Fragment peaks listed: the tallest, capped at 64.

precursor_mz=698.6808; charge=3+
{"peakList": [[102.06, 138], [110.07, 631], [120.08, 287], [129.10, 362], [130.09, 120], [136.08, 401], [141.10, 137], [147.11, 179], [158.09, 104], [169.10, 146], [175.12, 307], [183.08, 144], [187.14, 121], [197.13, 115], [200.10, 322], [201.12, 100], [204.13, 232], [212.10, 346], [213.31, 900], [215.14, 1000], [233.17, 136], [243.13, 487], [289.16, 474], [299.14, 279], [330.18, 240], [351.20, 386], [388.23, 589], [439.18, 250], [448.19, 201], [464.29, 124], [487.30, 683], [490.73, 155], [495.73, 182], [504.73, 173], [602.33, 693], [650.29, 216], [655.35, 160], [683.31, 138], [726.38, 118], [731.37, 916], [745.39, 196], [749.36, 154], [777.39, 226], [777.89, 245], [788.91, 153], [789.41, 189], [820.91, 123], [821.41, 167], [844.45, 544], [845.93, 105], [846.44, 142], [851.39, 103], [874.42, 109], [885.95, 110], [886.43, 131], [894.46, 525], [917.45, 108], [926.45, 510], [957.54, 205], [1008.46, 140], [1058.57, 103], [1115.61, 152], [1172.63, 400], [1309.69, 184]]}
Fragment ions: 175.12 y1+ +R, 289.16 y3+ +GG, 388.23 y4+ +V, 487.30 y5+ +V, 602.33 y6+ +D, 731.37 y7+ +E, 844.45 y8+ +L, 957.54 y9+ +L, 1115.61 y11+ +GT, 1172.63 y12+ +G, 1309.69 y13+ +H, 655.35 y13++, 777.39 y15++ +PM(+15.99), 820.91 y16++ +S, 926.45 y18++ +PN, 243.13 b2+ +LE, 158.09 y1-NH3+, 745.39 y15-CH4SO++, 788.91 y16-CH4SO++, 894.46 y18-CH4SO++, 917.45 y18-H2O++, 215.14 a2+, 212.10 internal-PN, 299.14 internal-PNS, 102.06 imm. E, 110.07 imm. H, 777.89 y15++ isotope, 789.41 y16-CH4SO++ isotope, 821.41 y16++ isotope
Call: LEPNSPM(+15.99)HGGTLLEDVVGGR, confident
Calculated mass: 2093.0212 Da | Mass error: -0.3 ppm | Intensity explained: 61% | Bonds covered: 14 of 19 | Protein's organism: Homo sapiens | Precursor neutral mass: 2093.021 Da

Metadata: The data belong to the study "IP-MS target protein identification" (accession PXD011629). Recorded for this sample: material: SDS-PAGE gel band of immunoprecipitate; treatment: immunoprecipitation with monoclonal antibody; extract: antibody pull-down, in-gel digest. Digested with trypsin. Fragmented by HCD.